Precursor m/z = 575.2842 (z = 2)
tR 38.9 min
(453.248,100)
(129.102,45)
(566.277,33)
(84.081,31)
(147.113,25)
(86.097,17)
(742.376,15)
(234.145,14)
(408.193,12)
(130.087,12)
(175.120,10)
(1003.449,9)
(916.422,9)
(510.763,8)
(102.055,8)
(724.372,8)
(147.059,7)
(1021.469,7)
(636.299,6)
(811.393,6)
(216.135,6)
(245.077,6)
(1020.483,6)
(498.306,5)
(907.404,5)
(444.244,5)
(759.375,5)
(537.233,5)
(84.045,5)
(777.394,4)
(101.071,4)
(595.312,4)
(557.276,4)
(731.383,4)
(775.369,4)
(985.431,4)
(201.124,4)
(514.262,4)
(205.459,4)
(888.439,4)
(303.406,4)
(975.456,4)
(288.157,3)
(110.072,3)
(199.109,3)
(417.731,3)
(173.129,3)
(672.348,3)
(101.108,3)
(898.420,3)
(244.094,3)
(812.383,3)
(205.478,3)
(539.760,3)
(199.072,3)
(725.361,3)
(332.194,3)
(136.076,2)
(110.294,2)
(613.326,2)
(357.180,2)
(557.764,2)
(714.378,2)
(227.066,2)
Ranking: {"EDLRVEC[Propionamide]SK": 0.90}
PTMs: propionamide on C7 | Molecular formula: C46H80N14O18S | Calculated monoisotopic mass: 1148.5496 Da | From protein: 17S U2 SnRNP complex component HTATSF1 (HTATSF1, O43719) | Position in protein: 289-297 | Precursor neutral mass: 1148.554 Da | Order not fixed by the main ion series: L3-R4
Peaks accounted for:
84.045,immonium E-H2O
84.081,immonium K-NH3
86.097,immonium L/I
101.108,immonium K
102.055,a1
129.102,y1-H2O
130.087,y1-NH3
147.113,y1
216.135,y2-H2O
227.066,b2-H2O
234.145,y2
245.077,b2
408.193,y3
444.244,y7-H2O^2
453.248,y7^2
498.306,int. LRVE
510.763,y8^2
514.262,b4
537.233,y4
566.277,precursor-H2O^2
595.312,b5-H2O
613.326,b5
636.299,y5
714.378,a6
724.372,b6-H2O
742.376,b6
775.369,y6-NH3
898.420,b7-H2O
916.422,b7
975.456,a8
985.431,b8-H2O
1003.449,b8

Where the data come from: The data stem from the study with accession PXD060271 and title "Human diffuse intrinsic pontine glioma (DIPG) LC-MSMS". Sample organism: Homo sapiens. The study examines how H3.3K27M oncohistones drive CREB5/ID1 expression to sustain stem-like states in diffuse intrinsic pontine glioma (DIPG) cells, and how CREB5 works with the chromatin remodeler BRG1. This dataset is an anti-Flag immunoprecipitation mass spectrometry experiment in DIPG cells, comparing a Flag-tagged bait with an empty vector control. The protease used was trypsin. Mass spectrometer: Q Exactive HF. Fragmentation method: HCD.